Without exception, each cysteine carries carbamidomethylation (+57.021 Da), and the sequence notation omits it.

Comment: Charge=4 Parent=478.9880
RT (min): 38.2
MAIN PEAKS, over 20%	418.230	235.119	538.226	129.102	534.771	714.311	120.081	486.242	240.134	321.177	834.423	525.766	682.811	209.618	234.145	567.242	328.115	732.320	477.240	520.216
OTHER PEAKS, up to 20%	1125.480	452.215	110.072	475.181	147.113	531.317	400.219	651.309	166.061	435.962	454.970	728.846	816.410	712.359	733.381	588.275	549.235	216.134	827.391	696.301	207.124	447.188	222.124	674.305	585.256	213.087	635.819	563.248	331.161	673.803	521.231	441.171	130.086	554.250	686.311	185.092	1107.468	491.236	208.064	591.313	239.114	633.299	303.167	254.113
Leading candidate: EKPDDFIPHTSDLPSSK - 99%
Mods: none | Formula: C84H129N21O30 | Precursor error: +0.8 ppm | Explained intensity: 80% | Backbone bonds with an ion: 10 of 16 | Source protein: WW domain-binding protein 4 (WBP4, O75554) | Species: Homo sapiens | Measured neutral mass: 1911.923 Da | Order not fixed by the main ion series: E1-D5, T10-D12
Fragment annotation: y4 (418.230) | int(PH) (235.119) | int(PHTSD) (538.226) | y1-H2O (129.102) | y10++ (534.771) | b6-H2O (714.311) | imm F (120.081) | y9++ (486.242) | b2-H2O (240.134) | y3 (321.177) | y8 (834.423) | y10-H2O++ (525.766) | b12-H2O++ (682.811) | y4++ (209.618) | y2 (234.145) | b5-H2O (567.242) | int(PDD) (328.115) | b6 (732.320) | y9-H2O++ (477.240) | b4-H2O (452.215) | imm H (110.072) | int(PDDF) (475.181) | y1 (147.113) | y5 (531.317) | y4-H2O (400.219) | int(PHTSDL) (651.309) | y8-H2O (816.410) | y2-H2O (216.134) | b7-H2O (827.391) | int(PH-CO) (207.124) | b5 (585.256) | int(PD) (213.087) | int(HTSD) (441.171) | y1-NH3 (130.086) | int(PS) (185.092) | y11++ (591.313) | int(HT) (239.114) | y3-H2O (303.167)

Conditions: Material from Homo sapiens was analysed. Fragmentation | HCD.